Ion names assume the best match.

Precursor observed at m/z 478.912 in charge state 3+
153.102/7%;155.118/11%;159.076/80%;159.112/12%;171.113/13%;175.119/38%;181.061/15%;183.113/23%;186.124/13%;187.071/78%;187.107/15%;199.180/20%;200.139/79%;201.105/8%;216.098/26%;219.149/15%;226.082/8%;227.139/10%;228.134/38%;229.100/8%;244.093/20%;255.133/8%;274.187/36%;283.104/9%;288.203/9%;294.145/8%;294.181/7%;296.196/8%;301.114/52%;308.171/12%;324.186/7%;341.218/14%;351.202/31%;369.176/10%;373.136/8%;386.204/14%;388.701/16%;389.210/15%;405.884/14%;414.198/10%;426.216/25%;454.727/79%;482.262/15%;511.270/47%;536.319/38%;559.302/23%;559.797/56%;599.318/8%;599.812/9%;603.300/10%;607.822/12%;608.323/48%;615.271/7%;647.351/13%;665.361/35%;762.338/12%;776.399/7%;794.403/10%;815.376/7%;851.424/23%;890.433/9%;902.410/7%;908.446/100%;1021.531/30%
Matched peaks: 294.181: y2, 351.202: y3, 536.319: y5, 665.361: y6, 794.403: y7, 851.424: y8, 426.216: y8²⁺, 908.446: y9, 454.727: y9²⁺, 1021.531: y10, 511.270: y10²⁺, 187.071: b2, 301.114: b3, 414.198: b4, 647.351: y6-H2O, 776.399: y7-H2O, 388.701: y7-H2O²⁺, 890.433: y9-H2O, 559.302: y11-NH3²⁺, 283.104: b3-H2O, 159.076: a2, 386.204: a4, 171.113: int LG, 186.124: int GK, 200.139: int NL-CO, 216.098: int EN-CO, 226.082: int EN-H2O, 228.134: int NL, 244.093: int EN, 341.218: int NLL, 373.136: int GGEE
Top candidate: GENLLGGEEGKGFK
Posterior probability: 99%
Not ruled out: -
Calculated mass: 1433.7151 Da; Share of listed intensity explained: 66%; Taxon: Ruegeria pomeroyi; Precursor neutral mass: 1433.714 Da; Order not shown by the fragments: G1-E2, G10-K11, F13-K14

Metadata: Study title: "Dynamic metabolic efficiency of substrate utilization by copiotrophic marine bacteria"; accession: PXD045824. The study covers Alteromonas macleodii and Ruegeria pomeroyi DSS-3. Sample conditions: strain: DSS-3; material: cells; medium: glucose + acetate. Digestion protease: trypsin. The spectra were recorded on Orbitrap Fusion.